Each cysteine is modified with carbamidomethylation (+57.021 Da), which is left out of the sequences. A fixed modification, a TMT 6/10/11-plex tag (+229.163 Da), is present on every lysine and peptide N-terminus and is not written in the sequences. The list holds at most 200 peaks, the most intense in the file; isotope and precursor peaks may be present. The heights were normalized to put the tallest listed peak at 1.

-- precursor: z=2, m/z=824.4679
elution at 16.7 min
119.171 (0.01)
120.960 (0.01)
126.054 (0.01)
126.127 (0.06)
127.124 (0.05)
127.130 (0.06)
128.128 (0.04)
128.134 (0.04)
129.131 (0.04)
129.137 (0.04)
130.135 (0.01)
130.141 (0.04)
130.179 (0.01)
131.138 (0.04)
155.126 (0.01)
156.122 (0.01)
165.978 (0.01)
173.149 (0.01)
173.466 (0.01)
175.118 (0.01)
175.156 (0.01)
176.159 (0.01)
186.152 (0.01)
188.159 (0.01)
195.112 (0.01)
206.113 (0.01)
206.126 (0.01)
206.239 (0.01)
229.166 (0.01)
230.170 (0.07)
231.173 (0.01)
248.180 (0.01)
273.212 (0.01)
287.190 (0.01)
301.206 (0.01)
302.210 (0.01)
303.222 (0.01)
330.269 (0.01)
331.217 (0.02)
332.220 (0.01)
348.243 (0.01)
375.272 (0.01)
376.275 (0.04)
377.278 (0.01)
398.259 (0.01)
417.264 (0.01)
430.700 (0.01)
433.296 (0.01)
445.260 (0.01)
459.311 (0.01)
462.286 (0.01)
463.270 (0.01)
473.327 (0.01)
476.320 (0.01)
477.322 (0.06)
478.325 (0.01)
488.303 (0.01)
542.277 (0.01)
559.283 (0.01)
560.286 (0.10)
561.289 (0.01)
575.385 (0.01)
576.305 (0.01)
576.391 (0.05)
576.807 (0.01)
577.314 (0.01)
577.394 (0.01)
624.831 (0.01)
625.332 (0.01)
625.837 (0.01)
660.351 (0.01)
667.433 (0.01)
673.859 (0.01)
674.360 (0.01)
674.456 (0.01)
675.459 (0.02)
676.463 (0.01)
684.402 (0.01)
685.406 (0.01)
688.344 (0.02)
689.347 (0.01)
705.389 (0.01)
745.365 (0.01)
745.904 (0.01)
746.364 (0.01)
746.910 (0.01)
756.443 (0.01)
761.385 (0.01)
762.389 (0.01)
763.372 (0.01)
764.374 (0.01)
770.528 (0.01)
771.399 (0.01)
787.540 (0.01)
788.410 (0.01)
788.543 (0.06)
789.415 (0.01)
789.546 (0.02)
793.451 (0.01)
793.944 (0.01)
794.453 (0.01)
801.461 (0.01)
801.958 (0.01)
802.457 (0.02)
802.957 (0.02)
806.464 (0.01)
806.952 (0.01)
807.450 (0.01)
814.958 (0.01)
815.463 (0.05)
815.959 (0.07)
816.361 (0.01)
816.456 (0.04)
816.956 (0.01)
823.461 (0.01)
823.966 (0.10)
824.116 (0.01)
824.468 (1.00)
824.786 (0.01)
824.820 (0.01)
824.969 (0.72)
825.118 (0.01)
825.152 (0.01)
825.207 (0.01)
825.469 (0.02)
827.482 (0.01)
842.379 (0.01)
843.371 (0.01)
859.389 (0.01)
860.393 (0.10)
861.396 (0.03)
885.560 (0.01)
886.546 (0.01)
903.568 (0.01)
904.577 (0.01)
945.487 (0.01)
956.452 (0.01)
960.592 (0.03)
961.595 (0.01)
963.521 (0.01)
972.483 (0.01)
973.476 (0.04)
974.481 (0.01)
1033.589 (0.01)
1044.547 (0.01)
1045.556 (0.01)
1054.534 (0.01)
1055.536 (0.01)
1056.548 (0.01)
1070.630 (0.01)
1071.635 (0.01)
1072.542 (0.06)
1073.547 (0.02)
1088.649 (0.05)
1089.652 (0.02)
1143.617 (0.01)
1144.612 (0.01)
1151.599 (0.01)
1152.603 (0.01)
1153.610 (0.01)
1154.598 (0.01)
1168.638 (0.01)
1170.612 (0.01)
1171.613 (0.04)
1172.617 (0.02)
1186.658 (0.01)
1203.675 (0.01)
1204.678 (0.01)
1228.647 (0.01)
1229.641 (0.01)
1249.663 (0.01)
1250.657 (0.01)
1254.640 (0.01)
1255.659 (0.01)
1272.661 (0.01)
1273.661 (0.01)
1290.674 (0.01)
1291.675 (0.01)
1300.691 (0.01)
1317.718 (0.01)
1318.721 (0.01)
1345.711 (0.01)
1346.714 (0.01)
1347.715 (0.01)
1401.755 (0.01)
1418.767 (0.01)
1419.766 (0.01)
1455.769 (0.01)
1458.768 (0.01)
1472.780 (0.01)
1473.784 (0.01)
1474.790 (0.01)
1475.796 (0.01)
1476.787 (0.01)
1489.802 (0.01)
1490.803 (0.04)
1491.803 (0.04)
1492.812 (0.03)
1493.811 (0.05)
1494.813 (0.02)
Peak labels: {"376.275": "y1", "477.322": "y2", "576.391": "y3", "675.459": "y4", "788.543": "y5", "903.568": "y6", "960.592": "y7", "1088.649": "y8", "1203.675": "y9", "1317.718": "y10", "331.217": "b1", "445.260": "b2", "560.286": "b3", "688.344": "b4", "745.365": "b5", "860.393": "b6", "973.476": "b7", "1072.542": "b8", "1171.613": "b9", "1272.661": "b10", "459.311": "y2-H2O", "770.528": "y5-H2O", "885.560": "y6-H2O", "886.546": "y6-NH3", "1070.630": "y8-H2O", "1186.658": "y9-NH3", "1300.691": "y10-NH3", "542.277": "b3-H2O", "842.379": "b6-H2O", "843.371": "b6-NH3", "956.452": "b7-NH3", "1054.534": "b8-H2O", "1254.640": "b10-H2O", "303.222": "a1", "417.264": "a2", "660.351": "a4", "945.487": "a7", "1044.547": "a8", "1143.617": "a9", "815.463": "precursor-H2O++", "815.959": "precursor-NH3++", "824.468": "precursor++", "230.170": "tag ion", "126.127": "reporter", "127.124": "reporter", "127.130": "reporter", "128.128": "reporter", "128.134": "reporter", "129.131": "reporter", "129.137": "reporter", "130.135": "reporter", "130.141": "reporter", "131.138": "reporter", "231.173": "tag ion iso1", "332.220": "b1 iso1", "377.278": "y1 iso1", "478.325": "y2 iso1", "561.289": "b3 iso1", "577.394": "y3 iso1", "676.463": "y4 iso1", "689.347": "b4 iso1", "746.364": "b5 iso1", "789.546": "y5 iso1", "816.456": "precursor-NH3++ iso1", "816.956": "precursor-NH3++ iso2", "824.969": "precursor++ iso1", "861.396": "b6 iso1", "904.577": "y6 iso1", "961.595": "y7 iso1", "974.481": "b7 iso1", "1045.556": "a8 iso1", "1073.547": "b8 iso1", "1089.652": "y8 iso1", "1144.612": "a9 iso1", "1172.617": "b9 iso1", "1204.678": "y9 iso1", "1273.661": "b10 iso1", "1318.721": "y10 iso1"}
Interpretation: TNDQGDLVVTK, confident, 99%
Modified residues: only the fixed ones | Chemical formula: C65[13C]8H124N16[15N]2O24 | Calculated monoisotopic mass: 1646.9245 Da | Intensity explained: 82% | Bond coverage: 10 of 10 | Protein match: Imidazole glycerol phosphate synthase hisHF (CTHT_0040360, G0S9Y8) | Protein positions: 246-256 | Neutral mass: 1646.921 Da | Stretches of unproven order: none

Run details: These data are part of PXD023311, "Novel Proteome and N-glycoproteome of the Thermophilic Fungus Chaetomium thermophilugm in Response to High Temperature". Taxon: Thermochaetoides thermophila. Sample conditions: strain: CGMCC 3.17990; material: mycelium; medium: CCM medium; time: 3 days growth; temperature: 30, 50 and 55 °C mixed in one TMT set; fraction: 11. The enzyme used for digestion was trypsin. Data were collected with HCD fragmentation on Q Exactive Plus.